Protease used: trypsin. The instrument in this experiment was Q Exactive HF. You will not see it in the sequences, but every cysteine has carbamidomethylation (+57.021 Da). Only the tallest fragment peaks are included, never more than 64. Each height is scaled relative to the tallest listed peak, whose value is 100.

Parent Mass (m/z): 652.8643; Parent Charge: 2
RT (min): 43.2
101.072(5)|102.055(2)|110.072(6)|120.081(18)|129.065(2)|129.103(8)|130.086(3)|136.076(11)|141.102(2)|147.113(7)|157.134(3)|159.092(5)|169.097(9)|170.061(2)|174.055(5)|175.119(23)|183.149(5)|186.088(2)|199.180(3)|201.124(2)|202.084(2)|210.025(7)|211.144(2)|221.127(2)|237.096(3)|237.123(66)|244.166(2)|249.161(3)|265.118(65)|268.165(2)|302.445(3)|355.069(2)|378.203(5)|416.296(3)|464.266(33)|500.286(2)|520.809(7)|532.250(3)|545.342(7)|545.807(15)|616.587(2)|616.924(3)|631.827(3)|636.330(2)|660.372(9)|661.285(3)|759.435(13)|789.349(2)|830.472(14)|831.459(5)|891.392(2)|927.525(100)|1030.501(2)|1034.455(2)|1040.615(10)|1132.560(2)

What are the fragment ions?
y1 +R at 175.119; y3 +KL at 416.296; y4 +E at 545.342; y5 +D at 660.372; y6 +V at 759.435; y7 +A at 830.472; y8 +P at 927.525; y8 2+ at 464.266; y9 +L at 1040.615; y9 2+ at 520.809; b2 +TY at 265.118; b3 +L at 378.203; a2 at 237.123; int. PA-CO at 141.102; int. PA at 169.097; int. LP-CO at 183.149; int. LP at 211.144; int. PAV at 268.165; imm(E) at 102.055; imm(Y) at 136.076

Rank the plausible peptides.
TYLPAVDEKLR, probability 0.99